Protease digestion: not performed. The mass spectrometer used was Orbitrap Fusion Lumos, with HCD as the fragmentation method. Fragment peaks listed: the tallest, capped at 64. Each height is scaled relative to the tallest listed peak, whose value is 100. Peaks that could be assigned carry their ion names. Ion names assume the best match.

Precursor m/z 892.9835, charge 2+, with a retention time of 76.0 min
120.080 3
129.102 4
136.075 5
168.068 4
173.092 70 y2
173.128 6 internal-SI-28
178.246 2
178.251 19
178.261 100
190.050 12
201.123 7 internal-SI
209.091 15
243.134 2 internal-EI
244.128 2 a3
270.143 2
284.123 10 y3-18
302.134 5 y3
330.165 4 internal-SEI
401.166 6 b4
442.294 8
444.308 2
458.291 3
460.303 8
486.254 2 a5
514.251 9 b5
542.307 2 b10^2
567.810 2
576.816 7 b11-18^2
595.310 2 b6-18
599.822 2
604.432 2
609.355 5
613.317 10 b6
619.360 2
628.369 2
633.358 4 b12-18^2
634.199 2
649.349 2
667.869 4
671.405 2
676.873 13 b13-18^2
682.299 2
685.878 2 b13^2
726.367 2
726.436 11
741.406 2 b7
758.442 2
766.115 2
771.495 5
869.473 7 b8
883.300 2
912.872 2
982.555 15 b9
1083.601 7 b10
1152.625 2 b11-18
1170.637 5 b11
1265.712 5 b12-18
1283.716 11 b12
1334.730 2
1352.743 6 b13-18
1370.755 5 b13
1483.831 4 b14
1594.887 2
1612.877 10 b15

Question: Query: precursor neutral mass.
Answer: First m/z − 1.00728, then × 2: 1783.952 Da.

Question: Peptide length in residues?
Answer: Number of residues: 17.

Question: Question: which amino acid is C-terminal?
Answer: Glycine (G)

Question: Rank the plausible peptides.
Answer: SPSEIVKQITSISIEPG
Probability: 0.99
Close rivals: none found

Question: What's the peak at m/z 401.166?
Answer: The annotation at m/z 401.166 is b4, which stands for the first 4 residues (SPSE), charge 1+.

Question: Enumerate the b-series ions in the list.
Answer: b4, b5, b6, b7, b8, b9, b10, b11, b12, b13, b14 and b15.

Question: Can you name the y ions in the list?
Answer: y2 and y3.